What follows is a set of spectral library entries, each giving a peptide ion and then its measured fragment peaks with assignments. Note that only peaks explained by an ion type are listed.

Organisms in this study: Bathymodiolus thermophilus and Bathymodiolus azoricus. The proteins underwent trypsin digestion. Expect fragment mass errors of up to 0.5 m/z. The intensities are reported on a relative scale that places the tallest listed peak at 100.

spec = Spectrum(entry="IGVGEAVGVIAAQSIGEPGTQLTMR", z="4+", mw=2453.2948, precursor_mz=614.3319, peaks=[(407.35,18,"y3"),(452.37,75,"y8++"),(516.98,22,"y9++"),(519.39,24,"b12++"),(527.31,11,"b6"),(545.23,78,"y10++"),(601.94,37,"y11++"),(627.14,53,"b14++"),(674.49,100,"b15-H2O++"),(683.58,100,"b15++ or b8"),(712.15,26,"b16++"),(745.12,20,"y14++"),(776.59,34,"b17++"),(782.47,28,"b9"),(903.53,13,"y8")])
Estimated confidence: secure